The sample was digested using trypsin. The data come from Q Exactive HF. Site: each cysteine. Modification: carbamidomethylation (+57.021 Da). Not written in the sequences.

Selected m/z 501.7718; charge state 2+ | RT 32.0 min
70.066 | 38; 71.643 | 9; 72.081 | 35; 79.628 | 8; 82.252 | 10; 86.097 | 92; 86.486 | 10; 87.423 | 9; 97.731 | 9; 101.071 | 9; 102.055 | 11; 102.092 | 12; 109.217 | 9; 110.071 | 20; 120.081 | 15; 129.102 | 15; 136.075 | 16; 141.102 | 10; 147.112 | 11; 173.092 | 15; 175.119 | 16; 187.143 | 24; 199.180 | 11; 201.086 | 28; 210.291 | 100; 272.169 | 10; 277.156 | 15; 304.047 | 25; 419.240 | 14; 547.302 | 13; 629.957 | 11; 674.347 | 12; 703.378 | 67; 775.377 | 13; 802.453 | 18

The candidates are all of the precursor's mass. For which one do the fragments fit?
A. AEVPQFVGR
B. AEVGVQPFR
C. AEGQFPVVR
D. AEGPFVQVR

Chosen: B (AEVGVQPFR).

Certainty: 0.99
What each peak is: imm P 70.07, imm V 72.08, imm Q 101.07, imm E 102.06, imm F 120.08, a2 173.09, y1 175.12, b2 201.09, y3 419.24, y4 547.30, y6 703.38, y7 802.45